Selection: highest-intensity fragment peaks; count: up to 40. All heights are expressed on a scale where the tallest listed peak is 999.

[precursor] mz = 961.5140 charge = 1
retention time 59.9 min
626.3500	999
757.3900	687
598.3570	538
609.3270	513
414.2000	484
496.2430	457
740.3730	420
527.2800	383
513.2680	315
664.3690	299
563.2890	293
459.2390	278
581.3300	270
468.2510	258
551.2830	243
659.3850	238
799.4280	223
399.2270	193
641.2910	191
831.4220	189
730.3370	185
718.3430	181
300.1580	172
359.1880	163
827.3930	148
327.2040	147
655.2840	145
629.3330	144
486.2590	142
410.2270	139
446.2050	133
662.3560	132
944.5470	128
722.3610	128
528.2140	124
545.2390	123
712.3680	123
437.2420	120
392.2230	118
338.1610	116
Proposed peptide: GEIVNLMSV
Certainty: 0.99
Mods: none
Formula: C41H72N10O14S
Precursor neutral mass: 960.507 Da
Ion assignments:
mz,ion
626.3500,b6+
757.3900,b7+
598.3570,a6+
609.3270,b6-NH3+
496.2430,b5-NH3+
740.3730,b7-NH3+
513.2680,b5+
563.2890,y5+
399.2270,b4+
300.1580,b3+
827.3930,b8-NH3+
327.2040,IVN internal
446.2050,NLMS internal
662.3560,y6+

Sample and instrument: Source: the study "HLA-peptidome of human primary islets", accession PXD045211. The sample was obtained from Homo sapiens. Experimental condition: material: pancreatic islets; clinical group: non-diabetic donor; treatment: none (untreated); extract: HLA class I-bound peptides (W6/32 immunoprecipitation). The analysis was done without digesting the sample with a protease. The data come from timsTOF SCP.